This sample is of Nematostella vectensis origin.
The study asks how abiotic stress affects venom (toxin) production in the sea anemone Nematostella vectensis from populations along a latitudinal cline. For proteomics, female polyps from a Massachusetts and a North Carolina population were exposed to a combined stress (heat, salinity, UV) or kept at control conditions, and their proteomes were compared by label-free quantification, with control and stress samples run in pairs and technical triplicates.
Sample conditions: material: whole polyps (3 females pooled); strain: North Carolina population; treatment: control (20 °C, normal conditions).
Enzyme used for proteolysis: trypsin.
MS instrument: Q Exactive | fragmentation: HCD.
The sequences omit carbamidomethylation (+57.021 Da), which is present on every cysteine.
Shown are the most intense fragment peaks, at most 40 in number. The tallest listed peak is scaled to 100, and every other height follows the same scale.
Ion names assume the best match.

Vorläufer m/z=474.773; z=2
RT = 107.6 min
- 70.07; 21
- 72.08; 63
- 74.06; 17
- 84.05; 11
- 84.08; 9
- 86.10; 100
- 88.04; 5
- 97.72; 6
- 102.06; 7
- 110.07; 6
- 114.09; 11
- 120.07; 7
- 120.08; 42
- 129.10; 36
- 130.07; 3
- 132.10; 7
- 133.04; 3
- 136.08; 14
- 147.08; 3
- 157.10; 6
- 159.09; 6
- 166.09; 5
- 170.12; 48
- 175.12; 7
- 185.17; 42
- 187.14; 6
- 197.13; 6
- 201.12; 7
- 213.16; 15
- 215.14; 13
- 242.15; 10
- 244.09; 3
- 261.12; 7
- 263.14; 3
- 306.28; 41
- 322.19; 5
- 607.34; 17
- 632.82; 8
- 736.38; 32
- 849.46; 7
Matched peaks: Imm-V 72.08; Imm-E-H2O 84.05; Imm-L/I 86.10; Imm-E 102.06; Imm-F 120.08; Imm-W 159.09; y1 175.12; a2 185.17; b2 213.16; y2 322.19; y4 607.34; y5 736.38; y6 849.46
Proposed peptide: VLEWVFR
Chance of being right: 0.98
Mods: none | Formula: C47H69N11O10 | Calculated mass: 947.5229 Da | Share of listed intensity explained: 53% | Backbone bonds with an ion: 5 of 6 | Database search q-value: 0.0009 | Source protein: phosphoenolpyruvate carboxykinase (GTP) (NEMVEDRAFT_v1g166166, A7S416) | Location: 528-534 | Order taken from the database: W4-V5